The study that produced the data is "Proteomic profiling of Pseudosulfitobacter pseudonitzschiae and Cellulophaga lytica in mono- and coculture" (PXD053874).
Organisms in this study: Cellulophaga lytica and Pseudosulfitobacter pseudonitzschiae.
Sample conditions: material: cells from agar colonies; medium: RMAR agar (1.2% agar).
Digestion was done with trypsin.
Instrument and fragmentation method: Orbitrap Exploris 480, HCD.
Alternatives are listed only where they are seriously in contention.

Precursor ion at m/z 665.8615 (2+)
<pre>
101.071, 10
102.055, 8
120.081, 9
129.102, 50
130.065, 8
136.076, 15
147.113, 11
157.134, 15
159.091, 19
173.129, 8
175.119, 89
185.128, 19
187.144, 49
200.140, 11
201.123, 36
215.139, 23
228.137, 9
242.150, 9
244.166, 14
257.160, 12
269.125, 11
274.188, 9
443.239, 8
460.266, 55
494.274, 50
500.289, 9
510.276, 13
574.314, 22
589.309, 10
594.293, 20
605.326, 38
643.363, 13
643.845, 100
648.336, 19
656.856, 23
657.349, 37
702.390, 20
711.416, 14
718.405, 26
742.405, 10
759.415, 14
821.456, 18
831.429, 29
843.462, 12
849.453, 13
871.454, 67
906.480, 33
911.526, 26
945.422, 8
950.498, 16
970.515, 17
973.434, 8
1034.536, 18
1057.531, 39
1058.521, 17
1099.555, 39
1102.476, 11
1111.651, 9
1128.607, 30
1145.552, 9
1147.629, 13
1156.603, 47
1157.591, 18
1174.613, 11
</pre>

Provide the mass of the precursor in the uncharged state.
1329.708 Da, where the mass equals 2 times (m/z − 1.00728).

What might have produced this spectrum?
TLERELEWVR
ID confidence: firm, 99%

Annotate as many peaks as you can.
175.119: y1+, 274.188: y2+, 460.266: y3+, 589.309: y4+, 702.390: y5+, 831.429: y6+, 494.274: y7++, 215.139: b2+, 500.289: b4+, 742.405: b6+, 871.454: b7+, 1057.531: b8+, 1156.603: b9+, 257.160: y2-NH3+, 443.239: y3-NH3+, 970.515: y7-NH3+, 1099.555: y8-NH3+, 187.144: a2+, 843.462: a7+, 1128.607: a9+, 656.856: parent-H2O++, 657.349: parent-NH3++, 102.055: E immonium, 159.091: W immonium